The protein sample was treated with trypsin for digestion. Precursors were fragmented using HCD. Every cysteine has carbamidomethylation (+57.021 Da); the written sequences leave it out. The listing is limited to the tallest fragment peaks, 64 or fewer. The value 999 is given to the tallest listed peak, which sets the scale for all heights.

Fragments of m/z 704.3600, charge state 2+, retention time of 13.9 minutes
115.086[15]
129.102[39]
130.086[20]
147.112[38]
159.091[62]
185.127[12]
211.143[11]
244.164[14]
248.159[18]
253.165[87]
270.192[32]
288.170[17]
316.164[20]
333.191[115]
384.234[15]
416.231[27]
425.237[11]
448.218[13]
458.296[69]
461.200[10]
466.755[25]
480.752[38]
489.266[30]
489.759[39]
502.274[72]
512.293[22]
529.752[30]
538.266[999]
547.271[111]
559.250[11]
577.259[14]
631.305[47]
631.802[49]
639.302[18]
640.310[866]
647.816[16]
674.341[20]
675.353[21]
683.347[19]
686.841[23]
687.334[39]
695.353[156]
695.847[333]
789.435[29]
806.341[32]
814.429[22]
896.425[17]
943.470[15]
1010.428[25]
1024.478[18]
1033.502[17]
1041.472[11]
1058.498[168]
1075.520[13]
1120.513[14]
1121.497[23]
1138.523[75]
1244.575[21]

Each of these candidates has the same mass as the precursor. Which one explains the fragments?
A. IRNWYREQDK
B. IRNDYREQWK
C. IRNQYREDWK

Selected: C, IRNQYREDWK. Matched b and y ions stand at 8 for A, 10 for B and 17 for C.

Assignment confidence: 0.99
Peak labels: 129.102 is y1-H2O | 130.086 is y1-NH3 | 147.112 is y1 | 159.091 is immonium W | 253.165 is b2-NH3 | 270.192 is b2 | 316.164 is y2-NH3 | 333.191 is y2 | 384.234 is b3 | 416.231 is b6(2+) | 448.218 is y3 | 480.752 is b7(2+) | 512.293 is b4 | 529.752 is b8-NH3(2+) | 538.266 is b8(2+) | 559.250 is y4-H2O | 577.259 is y4 | 631.305 is b9(2+) | 631.802 is b9(2+) M+1 | 639.302 is y9-NH3(2+) | 647.816 is y9(2+) | 675.353 is b5 | 695.353 is precursor-H2O(2+) | 695.847 is precursor-NH3(2+) | 814.429 is b6-NH3 | 896.425 is y6 | 943.470 is b7-NH3 | 1024.478 is y7 | 1058.498 is b8-NH3 | 1075.520 is b8 | 1120.513 is y8-H2O | 1121.497 is y8-NH3 | 1138.523 is y8 | 1244.575 is b9-NH3